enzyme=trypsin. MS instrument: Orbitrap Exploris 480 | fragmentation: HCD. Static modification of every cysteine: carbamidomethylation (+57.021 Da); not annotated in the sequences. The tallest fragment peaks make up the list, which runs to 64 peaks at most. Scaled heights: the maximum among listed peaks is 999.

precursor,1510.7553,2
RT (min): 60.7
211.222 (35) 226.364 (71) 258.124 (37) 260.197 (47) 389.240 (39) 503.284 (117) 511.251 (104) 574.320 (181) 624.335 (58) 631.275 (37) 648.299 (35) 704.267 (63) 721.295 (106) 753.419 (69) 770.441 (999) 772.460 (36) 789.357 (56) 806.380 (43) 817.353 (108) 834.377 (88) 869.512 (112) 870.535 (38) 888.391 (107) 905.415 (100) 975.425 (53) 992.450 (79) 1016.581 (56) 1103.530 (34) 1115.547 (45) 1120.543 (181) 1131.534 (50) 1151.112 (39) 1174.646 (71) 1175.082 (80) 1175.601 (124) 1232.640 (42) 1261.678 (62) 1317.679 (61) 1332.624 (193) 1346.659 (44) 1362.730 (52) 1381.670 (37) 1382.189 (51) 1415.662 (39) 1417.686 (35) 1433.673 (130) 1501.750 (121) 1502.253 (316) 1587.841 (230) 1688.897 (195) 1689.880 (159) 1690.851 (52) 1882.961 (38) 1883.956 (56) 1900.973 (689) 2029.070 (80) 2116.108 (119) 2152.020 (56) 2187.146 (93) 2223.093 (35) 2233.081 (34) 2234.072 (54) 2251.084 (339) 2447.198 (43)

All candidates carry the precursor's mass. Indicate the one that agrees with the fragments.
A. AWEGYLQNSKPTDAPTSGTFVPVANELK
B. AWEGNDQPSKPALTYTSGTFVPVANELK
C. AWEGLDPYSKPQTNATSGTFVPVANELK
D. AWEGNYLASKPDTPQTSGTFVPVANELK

D fits best.

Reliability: 99%
Fragment matches:
  258.124 b2
  260.197 y2
  389.240 y3
  503.284 y4
  511.251 int. PVANE
  574.320 y5
  624.335 int. PVANEL
  704.267 b6-NH3
  721.295 b6
  753.419 y7-NH3
  770.441 y7
  806.380 a7
  817.353 b7-NH3
  834.377 b7
  869.512 y8
  888.391 b8-NH3
  905.415 b8
  975.425 b9-NH3
  992.450 b9
  1016.581 y9
  1120.543 b10
  1174.646 y11
  1261.678 y12
  1317.679 y25^2+
  1332.624 b12
  1362.730 y13
  1382.189 y26^2+
  1415.662 b13-H2O
  1433.673 b13
  1501.750 p-H2O^2+
  1502.253 p-NH3^2+
  1587.841 y15
  1688.897 y16
  1882.961 y18-H2O
  1883.956 y18-NH3
  1900.973 y18
  2029.070 y19
  2116.108 y20
  2152.020 b20
  2187.146 y21
  2233.081 b21-H2O
  2234.072 b21-H2O 13C
  2251.084 b21
  2447.198 b23